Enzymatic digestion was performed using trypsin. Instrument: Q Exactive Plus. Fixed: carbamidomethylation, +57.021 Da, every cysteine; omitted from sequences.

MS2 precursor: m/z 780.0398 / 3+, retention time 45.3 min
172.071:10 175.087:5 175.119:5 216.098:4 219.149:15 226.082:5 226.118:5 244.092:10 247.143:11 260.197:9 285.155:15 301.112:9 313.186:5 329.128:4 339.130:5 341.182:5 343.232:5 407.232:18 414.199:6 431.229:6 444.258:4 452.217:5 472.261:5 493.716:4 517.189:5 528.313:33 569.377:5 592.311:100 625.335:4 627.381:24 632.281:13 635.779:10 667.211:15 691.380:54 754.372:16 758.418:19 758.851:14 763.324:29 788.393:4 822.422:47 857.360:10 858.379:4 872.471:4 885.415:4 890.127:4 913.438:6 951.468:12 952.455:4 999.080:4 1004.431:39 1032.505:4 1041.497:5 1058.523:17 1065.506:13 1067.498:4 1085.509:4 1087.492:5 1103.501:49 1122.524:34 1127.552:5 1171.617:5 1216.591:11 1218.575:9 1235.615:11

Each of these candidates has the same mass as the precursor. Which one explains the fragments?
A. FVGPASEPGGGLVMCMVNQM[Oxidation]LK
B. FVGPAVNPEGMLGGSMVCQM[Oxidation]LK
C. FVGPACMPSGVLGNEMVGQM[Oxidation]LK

Best fit: C
Matched b and y ion counts: 4 for A, 4 for B and 17 for C.

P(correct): 99%
Fragment assignments:
m/z 172.07: internal GN
m/z 216.10: internal NE-CO
m/z 219.15: a(2)
m/z 226.08: internal NE-H2O
m/z 226.12: internal GPA
m/z 244.09: internal NE
m/z 247.14: b(2)
m/z 260.20: y(2)
m/z 285.16: internal LGN
m/z 301.11: internal GNE
m/z 329.13: internal PAC
m/z 341.18: internal PSGV
m/z 343.23: y(3)-CH4SO
m/z 407.23: y(3)
m/z 414.20: internal LGNE
m/z 444.26: a(5)
m/z 472.26: b(5)
m/z 528.31: y(5)-CH4SO
m/z 592.31: y(5)
m/z 627.38: y(6)-CH4SO
m/z 632.28: b(6)
m/z 691.38: y(6)
m/z 758.42: y(7)-CH4SO
m/z 763.32: b(7)
m/z 788.39: y(15)^2+
m/z 822.42: y(7)
m/z 951.47: y(8)
m/z 1004.43: b(10)
m/z 1058.52: y(10)-CH4SO
m/z 1065.51: y(9)
m/z 1103.50: b(11)
m/z 1122.52: y(10)
m/z 1171.62: y(11)-CH4SO
m/z 1216.59: b(12)
m/z 1218.58: y(11)-NH3
m/z 1235.62: y(11)